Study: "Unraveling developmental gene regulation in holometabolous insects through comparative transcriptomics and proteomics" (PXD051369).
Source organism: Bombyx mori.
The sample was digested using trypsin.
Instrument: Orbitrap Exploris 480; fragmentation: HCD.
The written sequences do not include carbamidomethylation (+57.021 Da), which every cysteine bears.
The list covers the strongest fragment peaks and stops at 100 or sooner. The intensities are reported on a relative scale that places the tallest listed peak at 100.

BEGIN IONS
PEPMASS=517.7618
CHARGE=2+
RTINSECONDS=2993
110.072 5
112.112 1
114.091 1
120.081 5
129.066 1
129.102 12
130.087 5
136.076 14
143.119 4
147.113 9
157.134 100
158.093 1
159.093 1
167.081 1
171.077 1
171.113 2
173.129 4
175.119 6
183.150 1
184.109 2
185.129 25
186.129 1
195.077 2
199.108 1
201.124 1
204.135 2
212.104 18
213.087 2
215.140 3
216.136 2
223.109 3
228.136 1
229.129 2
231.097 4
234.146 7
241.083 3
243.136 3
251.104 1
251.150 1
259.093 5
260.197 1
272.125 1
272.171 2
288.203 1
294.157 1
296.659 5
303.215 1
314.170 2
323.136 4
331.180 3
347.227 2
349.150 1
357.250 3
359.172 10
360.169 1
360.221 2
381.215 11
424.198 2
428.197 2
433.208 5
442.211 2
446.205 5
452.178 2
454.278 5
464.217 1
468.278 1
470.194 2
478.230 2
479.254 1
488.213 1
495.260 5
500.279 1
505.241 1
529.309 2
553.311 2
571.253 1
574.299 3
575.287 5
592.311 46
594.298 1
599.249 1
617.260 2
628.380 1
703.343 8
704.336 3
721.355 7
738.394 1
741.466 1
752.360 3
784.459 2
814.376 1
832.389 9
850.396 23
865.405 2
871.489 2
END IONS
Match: AIEEPNFSK - 0.99
Calculated monoisotopic mass: 1033.5080 Da
Precursor mass error: +1.0 ppm
Matched intensity: 72%
Bond coverage: 7 of 8
Precursor neutral mass: 1033.509 Da
Residues the ladder does not order: A1-I2
What each peak is:
y1 147.113
y2 234.146
y3 381.215
y4 495.260
y5 592.311
y5++ 296.659
y6 721.355
y7 850.396
b2 185.129
b3 314.170
y1-H2O 129.102
y1-NH3 130.087
y2-H2O 216.136
y4-NH3 478.230
y5-H2O 574.299
y5-NH3 575.287
y6-H2O 703.343
y7-H2O 832.389
a2 157.134
PN-CO internal 184.109
PN internal 212.104
IE-CO internal 215.140
EE-CO internal 231.097
EE-H2O internal 241.083
IE internal 243.136
EE internal 259.093
NFS internal 349.150
PNF internal 359.172
PNFS internal 446.205
EPNF internal 488.213
Imm-F 120.081